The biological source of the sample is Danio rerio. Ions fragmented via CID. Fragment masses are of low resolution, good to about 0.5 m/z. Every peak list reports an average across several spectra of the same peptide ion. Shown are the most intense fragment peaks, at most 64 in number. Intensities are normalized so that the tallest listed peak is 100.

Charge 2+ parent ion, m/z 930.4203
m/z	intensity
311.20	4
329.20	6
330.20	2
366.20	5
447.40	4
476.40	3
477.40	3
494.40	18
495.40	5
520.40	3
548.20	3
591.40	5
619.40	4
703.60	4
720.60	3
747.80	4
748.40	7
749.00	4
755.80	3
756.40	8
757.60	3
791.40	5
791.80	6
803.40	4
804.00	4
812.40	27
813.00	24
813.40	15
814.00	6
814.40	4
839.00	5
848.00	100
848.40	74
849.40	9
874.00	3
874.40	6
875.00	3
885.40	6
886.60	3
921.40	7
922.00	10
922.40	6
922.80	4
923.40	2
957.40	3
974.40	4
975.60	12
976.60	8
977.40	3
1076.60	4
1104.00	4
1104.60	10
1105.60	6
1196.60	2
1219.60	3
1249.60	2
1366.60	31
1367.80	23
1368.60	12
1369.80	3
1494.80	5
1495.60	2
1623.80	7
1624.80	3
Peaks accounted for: {"366.20": "y3 +EAF", "494.40": "y4 +K", "756.40": "y6 +DF", "885.40": "y7 +E", "874.00": "y15++", "447.40": "b4", "548.20": "b5 +T", "619.40": "b6 +A", "975.60": "b9 +DQI", "1104.60": "b10 +E", "1219.60": "b11 +D", "1366.60": "b12 +F", "1494.80": "b13 +K", "1623.80": "b14 +E", "812.40": "b14++", "848.00": "b15++ +A", "476.40": "y4-H2O", "957.40": "b9-H2O", "520.40": "a5", "591.40": "a6", "1076.60": "a10", "495.40": "y4 iso1", "757.60": "y6 iso1", "886.60": "y7 iso1", "976.60": "b9 iso1", "1105.60": "b10 iso1", "1624.80": "b14 iso1"}
Interpretation: [+42.0106]-AGEFTADQIEDFKEAF (prob. 0.99)
Modified residues: acetylation on the N-terminus
Molecular formula: C84H118N18O30
Calculated monoisotopic mass: 1858.8261 Da
Matched intensity: 50%
Cleavages seen: 11 of 15